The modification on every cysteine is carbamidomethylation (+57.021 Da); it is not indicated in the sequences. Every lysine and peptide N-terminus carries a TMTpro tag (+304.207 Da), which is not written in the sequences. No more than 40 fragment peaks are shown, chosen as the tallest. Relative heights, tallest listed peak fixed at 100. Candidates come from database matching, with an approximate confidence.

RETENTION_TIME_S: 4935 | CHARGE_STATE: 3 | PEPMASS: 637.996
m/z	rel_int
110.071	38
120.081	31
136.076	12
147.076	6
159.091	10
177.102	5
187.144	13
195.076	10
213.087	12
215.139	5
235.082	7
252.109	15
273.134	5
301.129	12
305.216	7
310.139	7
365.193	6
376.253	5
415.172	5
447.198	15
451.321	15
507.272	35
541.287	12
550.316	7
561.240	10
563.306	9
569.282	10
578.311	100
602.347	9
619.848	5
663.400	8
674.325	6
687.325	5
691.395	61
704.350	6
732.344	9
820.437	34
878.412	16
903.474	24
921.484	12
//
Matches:
1. SDALETLGFLNHYQ (prob. 99%)
Elemental formula: C80[13C]7H131N19[15N]2O27 | Calculated mass: 1910.9699 Da | Explained intensity: 79% | Cleavages seen: 11 of 13 | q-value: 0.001 | Organism: Homo sapiens | Measured neutral mass: 1910.966 Da | Specificity: one end was not made by the enzyme
Peaks accounted for: immonium H at 110.07 | immonium F at 120.08 | immonium Y at 136.08 | y1 at 147.08 | int. TL-28 at 187.14 | int. TL at 215.14 | int. NH at 252.11 | int. HY-28 at 273.13 | int. HY at 301.13 | cleaved tag at 305.22 | y2 at 310.14 | int. LNH at 365.19 | int. NHY at 415.17 | y3 at 447.20 | b2 at 507.27 | a3 at 550.32 | y4 at 561.24 | b3 at 578.31 | a4 at 663.40 | y5 at 674.33 | b4 at 691.40 | b5 at 820.44 | y7 at 878.41 | b6-18 at 903.47 | b6 at 921.48

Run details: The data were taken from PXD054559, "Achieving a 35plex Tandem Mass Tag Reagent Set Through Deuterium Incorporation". Sample origin: Homo sapiens. Conditions of this sample: material: cells. Proteolysis: trypsin. For these spectra the fragmentation method was HCD.